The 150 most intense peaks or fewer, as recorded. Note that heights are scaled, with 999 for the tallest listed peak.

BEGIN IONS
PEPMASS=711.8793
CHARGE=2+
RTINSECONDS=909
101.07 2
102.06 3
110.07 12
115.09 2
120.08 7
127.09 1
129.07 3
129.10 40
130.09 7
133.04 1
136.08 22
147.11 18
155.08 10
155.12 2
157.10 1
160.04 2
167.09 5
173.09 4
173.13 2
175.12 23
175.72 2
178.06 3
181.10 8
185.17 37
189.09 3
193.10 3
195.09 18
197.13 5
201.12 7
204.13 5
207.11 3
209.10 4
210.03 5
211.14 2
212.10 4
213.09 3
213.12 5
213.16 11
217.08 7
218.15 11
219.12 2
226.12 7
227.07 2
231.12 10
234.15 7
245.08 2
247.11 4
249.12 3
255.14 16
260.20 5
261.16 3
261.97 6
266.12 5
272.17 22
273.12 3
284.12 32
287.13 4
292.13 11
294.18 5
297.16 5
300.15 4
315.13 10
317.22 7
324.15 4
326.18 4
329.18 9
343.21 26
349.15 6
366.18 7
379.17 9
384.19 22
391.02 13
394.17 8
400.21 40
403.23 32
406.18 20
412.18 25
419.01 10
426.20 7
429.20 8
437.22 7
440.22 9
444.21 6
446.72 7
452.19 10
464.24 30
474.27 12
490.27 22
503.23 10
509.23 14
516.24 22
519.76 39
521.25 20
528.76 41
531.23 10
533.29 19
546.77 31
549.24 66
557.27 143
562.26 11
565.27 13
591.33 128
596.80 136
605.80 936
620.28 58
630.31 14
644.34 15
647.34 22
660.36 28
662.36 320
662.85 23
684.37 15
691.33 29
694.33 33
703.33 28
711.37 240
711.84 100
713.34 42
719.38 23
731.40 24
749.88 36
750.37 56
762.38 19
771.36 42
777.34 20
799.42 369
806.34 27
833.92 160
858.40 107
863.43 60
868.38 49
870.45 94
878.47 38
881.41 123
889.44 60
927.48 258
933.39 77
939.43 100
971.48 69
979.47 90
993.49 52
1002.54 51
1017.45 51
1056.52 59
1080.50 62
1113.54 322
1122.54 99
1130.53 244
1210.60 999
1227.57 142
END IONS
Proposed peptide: VLPGEGAHATFAPR
P(correct): 0.99
Monoisotopic mass: 1421.7415 Da
Intensity explained: 58%
Bond coverage: 12 of 13
Order taken from the database: V1-L2
Peaks accounted for:
| m/z | ion |
|---|---|
| 101.07 | int(GA-CO) |
| 102.06 | E immonium |
| 110.07 | H immonium |
| 120.08 | F immonium |
| 127.09 | int(PG-CO) |
| 129.07 | int(GA) |
| 155.08 | int(PG) |
| 173.09 | int(AT) |
| 175.12 | y1 |
| 185.17 | a2 |
| 209.10 | int(AH) |
| 211.14 | int(LP) |
| 213.16 | b2 |
| 249.12 | int(TF) |
| 255.14 | y2-NH3 |
| 266.12 | int(GAH) |
| 272.17 | y2 |
| 284.12 | int(PGE) |
| 315.13 | int(GEGA) |
| 326.18 | y3-NH3 |
| 343.21 | y3 |
| 400.21 | y7(2+) |
| 412.18 | int(PGEGA) |
| 464.24 | y9(2+) |
| 490.27 | y4 |
| 519.76 | y10-H2O(2+) |
| 528.76 | y10(2+) |
| 549.24 | int(PGEGAH) |
| 557.27 | y11(2+) |
| 591.33 | y5 |
| 596.80 | y12-H2O(2+) |
| 605.80 | y12(2+) |
| 644.34 | y6-H2O |
| 662.36 | y6 |
| 799.42 | y7 |
| 870.45 | y8 |
| 927.48 | y9 |
| 1056.52 | y10 |
| 1113.54 | y11 |
| 1210.60 | y12 |

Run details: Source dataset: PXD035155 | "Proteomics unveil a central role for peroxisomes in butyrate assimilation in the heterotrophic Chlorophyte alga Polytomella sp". Sample source (organism): Polytomella sp. SAG 198.80. Sample details: strain: SAG 198.80; material: cells; medium: HAP medium with acetate (1 gC/L); time: exponential growth phase. Proteins were proteolysed with trypsin. Spectra were acquired on Q Exactive HF.